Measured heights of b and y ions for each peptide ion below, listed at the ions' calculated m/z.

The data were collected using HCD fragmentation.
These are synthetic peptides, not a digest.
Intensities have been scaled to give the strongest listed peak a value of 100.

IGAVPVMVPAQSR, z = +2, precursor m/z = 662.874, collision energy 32
171.113=22.00 [b2]
175.119=4.00 [y1]
242.150=74.02 [b3]
341.218=7.00 [b4]
438.271=2.00 [b5]
461.247=2.00 [y4]
492.768=12.00 [y9++]
542.303=1.00 [y10++]
558.299=36.01 [y5]
657.368=11.00 [y6]
788.408=23.00 [y7]
887.477=7.00 [y8]
984.530=100.00 [y9]

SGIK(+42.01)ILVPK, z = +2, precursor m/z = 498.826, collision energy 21
145.061=2.00 [b2]
147.113=4.00 [y1]
244.166=100.00 [y2]
258.145=12.00 [b3]
343.234=47.00 [y3]
370.257=8.00 [y6++]
426.799=32.01 [y7++]
428.250=18.99 [b4]
455.310=8.00 [y8++]
456.318=12.00 [y4]
541.334=18.01 [b5]
569.402=24.00 [y5]
654.419=39.99 [b6]
739.508=47.00 [y6]
753.487=52.98 [b7]
850.540=3.00 [b8]
852.592=4.00 [y7]

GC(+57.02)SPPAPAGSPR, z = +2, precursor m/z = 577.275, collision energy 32
218.059=6.00 [b2]
272.172=2.00 [y2]
292.661=7.00 [y6++]
305.091=3.00 [b3]
376.706=8.00 [y8++]
416.225=2.00 [y4]
425.233=100.00 [y9++]
468.749=3.00 [y10++]
487.262=1.00 [y5]
570.234=2.00 [b6]
584.315=28.00 [y6]
655.352=9.00 [y7]
752.405=34.01 [y8]
849.458=23.00 [y9]
936.490=12.00 [y10]

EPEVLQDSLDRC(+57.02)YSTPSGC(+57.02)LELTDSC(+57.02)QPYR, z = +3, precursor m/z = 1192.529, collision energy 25
175.119=5.00 [y1]
227.103=2.00 [b2]
356.145=4.00 [b3]
435.235=32.01 [y3]
455.214=6.00 [b4]
563.294=6.00 [y4]
568.298=6.00 [b5]
570.261=2.00 [y9++]
691.324=2.00 [y11++]
696.356=2.00 [b6]
723.324=7.00 [y5]
799.851=2.00 [y13++]
803.364=3.00 [b13++]
810.356=22.00 [y6]
843.367=2.00 [y14++]
846.880=2.00 [b14++]
891.893=100.00 [y15++]
897.404=5.00 [b15++]
925.383=28.00 [y7]
942.417=20.00 [y16++]
985.933=7.00 [y17++]
1026.431=37.01 [y8]
1067.464=2.00 [y18++]
1097.973=3.00 [b19++]
1126.526=3.00 [b10]
1139.515=33.01 [y9]
1147.480=3.00 [y19++]
1154.515=3.00 [b20++]
1219.036=5.00 [b21++]
1225.530=13.00 [y20++]
1268.558=28.00 [y10]
1275.578=3.00 [b22++]
1283.044=7.00 [y21++]
1326.102=2.00 [b23++]
1339.586=7.00 [y22++]
1381.642=11.00 [y11]
1383.102=18.01 [y23++]
1383.615=21.00 [b24++]
1440.615=23.00 [y24++]
1504.645=20.00 [y25++]
1541.672=7.00 [y12]
1561.187=26.00 [y26++]
1571.176=2.00 [b27++]
1598.694=6.00 [y13]
1605.721=5.00 [b13]
1610.721=6.00 [y27++]
1685.726=6.00 [y14]
1692.753=2.00 [b14]
1782.779=27.00 [y15]
1793.801=17.00 [b15]
1883.826=4.00 [y16]

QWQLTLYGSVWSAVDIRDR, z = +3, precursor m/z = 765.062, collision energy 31
175.119=38.99 [y1]
280.169=15.00 [y4++]
315.145=15.00 [b2]
443.204=8.00 [b3]
556.288=6.00 [b4]
559.331=16.00 [y4]
608.825=8.00 [y10++]
652.341=14.00 [y11++]
680.852=45.00 [y12++]
762.384=68.99 [y13++]
818.926=56.01 [y14++]
844.464=6.00 [y7]
869.450=100.00 [y15++]
925.992=87.99 [y16++]
990.021=64.01 [y17++]
990.504=62.01 [b8]
1083.061=8.00 [y18++]

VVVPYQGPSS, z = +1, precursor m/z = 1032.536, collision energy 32
199.144=13.00 [b2]
290.135=14.00 [y3]
298.213=2.00 [b3]
347.156=11.00 [y4]
395.265=2.00 [b4]
475.215=23.00 [y5]
638.278=6.00 [y6]
686.387=5.00 [b6]
735.331=100.00 [y7]
743.409=3.00 [b7]
834.399=16.00 [y8]

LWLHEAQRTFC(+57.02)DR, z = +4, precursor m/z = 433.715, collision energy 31
175.119=21.00 [y1]
275.660=1.00 [b4++]
290.146=2.00 [y2]
300.171=7.00 [b2]
427.701=2.00 [y6++]
440.535=100.00 [y10+++]
450.177=4.00 [y3]
478.230=26.00 [y11+++]
491.730=5.00 [y7++]
527.248=34.01 [y8++]
540.256=20.00 [y12+++]
591.770=81.98 [y9++]
597.245=4.00 [y4]
660.299=95.02 [y10++]
698.293=5.00 [y5]
716.841=26.00 [y11++]
721.854=1.00 [b11++]

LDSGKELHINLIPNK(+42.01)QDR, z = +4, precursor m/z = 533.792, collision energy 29
175.119=12.00 [y1]
229.118=9.00 [b2]
290.146=10.00 [y2]
294.659=6.00 [y4++]
400.206=38.99 [y6++]
418.204=26.00 [y3]
440.730=6.00 [b8++]
497.272=7.00 [b9++]
554.293=79.98 [b10++]
572.321=6.00 [b15+++]
588.310=20.00 [y4]
610.835=100.00 [b11++]
630.309=2.00 [b6]
635.350=1.00 [y16+++]
667.377=22.00 [b12++]
702.353=16.00 [y5]
743.393=5.00 [b7]
772.925=2.00 [b14++]
799.406=52.00 [y6]
880.452=5.00 [b8]
993.536=6.00 [b9]
1107.579=4.00 [b10]
1220.663=2.00 [b11]
1333.747=10.00 [b12]

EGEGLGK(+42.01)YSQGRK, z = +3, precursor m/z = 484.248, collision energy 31
147.113=4.00 [y1]
187.071=17.00 [b2]
288.167=4.00 [y5++]
360.235=5.00 [y3]
369.698=9.00 [y6++]
454.751=14.00 [y7++]
483.262=100.00 [y8++]
488.294=7.00 [y4]
539.804=16.00 [y9++]
568.315=38.99 [y10++]
575.326=24.00 [y5]
632.836=4.00 [y11++]
661.347=6.00 [y12++]
738.389=38.99 [y6]
908.495=1.00 [y7]
965.516=6.00 [y8]